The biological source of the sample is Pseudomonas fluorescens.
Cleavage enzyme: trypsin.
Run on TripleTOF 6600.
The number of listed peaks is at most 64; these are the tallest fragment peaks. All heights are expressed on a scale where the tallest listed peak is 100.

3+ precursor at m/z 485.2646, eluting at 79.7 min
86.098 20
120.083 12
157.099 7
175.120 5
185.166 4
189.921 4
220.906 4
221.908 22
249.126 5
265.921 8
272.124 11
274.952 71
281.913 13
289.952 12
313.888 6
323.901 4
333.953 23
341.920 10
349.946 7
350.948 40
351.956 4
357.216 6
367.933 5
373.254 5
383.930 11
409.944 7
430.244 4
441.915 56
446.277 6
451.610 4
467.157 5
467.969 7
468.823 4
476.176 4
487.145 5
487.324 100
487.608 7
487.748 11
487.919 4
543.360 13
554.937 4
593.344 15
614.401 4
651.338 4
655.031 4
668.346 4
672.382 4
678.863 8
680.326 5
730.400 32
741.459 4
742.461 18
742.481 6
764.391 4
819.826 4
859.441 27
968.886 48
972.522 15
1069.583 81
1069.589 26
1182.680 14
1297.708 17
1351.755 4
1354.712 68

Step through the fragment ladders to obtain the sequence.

Precursor: m/z 485.2646; charge: 3+; neutral mass: 1452.772 Da.

y ladder (C-terminus first), start = water + proton (19.018):
y1 175.120: +156.102 = R
y ion 446.277: +271.157 = residues not identified by this step
y ion 593.344: +147.067 = F
y ion 730.400: +137.056 = H
y ion 859.441: +129.041 = E
y ion 972.522: +113.081 = L/I
y ion 1069.583: +97.061 = P
y ion 1182.680: +113.097 = L/I
y ion 1297.708: +115.028 = D
y ion 1354.712: +57.004 = G
Step from the last y ion to MH+: 99.07 = V

b ions: N-terminus first, starting mass one proton (1.007):
b ion 157.099: +156.092 = perhaps R, or G + V (order unknown)
b ion 272.124: +115.025 = D

The steps fix VGDLPLEHF[271.157 Da]R, where a mass stands for residues that they leave open. I and L are not distinguished.

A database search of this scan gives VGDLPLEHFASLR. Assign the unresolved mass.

The gap of 271.157 is ASL, calculated 271.153.
Calculated mass 1452.773 Da; observed 1452.772 Da.

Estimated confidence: confident
Annotation: 86.098: imm(L/I) | 120.083: imm(F) | 157.099: b(2) | 175.120: y(1) | 272.124: b(3) | 446.277: y(4) | 593.344: y(5) | 730.400: y(6) | 859.441: y(7) | 972.522: y(8) | 1069.583: y(9) | 1182.680: y(10) | 1297.708: y(11) | 1354.712: y(12)